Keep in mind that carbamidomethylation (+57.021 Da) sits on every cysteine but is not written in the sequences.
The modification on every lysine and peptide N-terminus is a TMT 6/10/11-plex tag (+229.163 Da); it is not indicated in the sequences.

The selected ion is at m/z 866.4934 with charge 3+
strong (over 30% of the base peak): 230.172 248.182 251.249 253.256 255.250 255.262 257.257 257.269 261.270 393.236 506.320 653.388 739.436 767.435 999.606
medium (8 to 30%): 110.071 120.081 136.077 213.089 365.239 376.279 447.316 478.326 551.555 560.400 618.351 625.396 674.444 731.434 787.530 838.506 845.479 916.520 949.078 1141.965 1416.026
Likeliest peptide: MSVAINAFTVTAYPDINIAK (prob. 99%)
Formula: C113[13C]8H195N25[15N]2O33S; Precursor mass error: +9.4 ppm; Matched intensity: 28%; Bonds covered: 10 of 19; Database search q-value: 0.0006; From protein: Vitellogenin (MGAL_10B083961, A0A8B6F3S5); Protein's organism: Mytilus galloprovincialis
Fragment annotation: 120.081 is imm(F), 136.077 is imm(Y), 230.172 is whole tag, 376.279 is y1, 447.316 is y2, 560.400 is y3, 618.351 is b4, 674.444 is y4, 731.434 is b5, 787.530 is y5, 845.479 is b6, 916.520 is b7, 999.606 is y7

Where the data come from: The sample was sourced from Mytilus galloprovincialis. Sample conditions: material: oocytes; multiplexed conditions: seawater control, DMSO 1.5 M, ethylene glycol 1.5 M, each cryoprotectant with flash freezing or monitored slow freezing; fraction: 8. enzyme=trypsin. Run on LTQ Orbitrap Elite.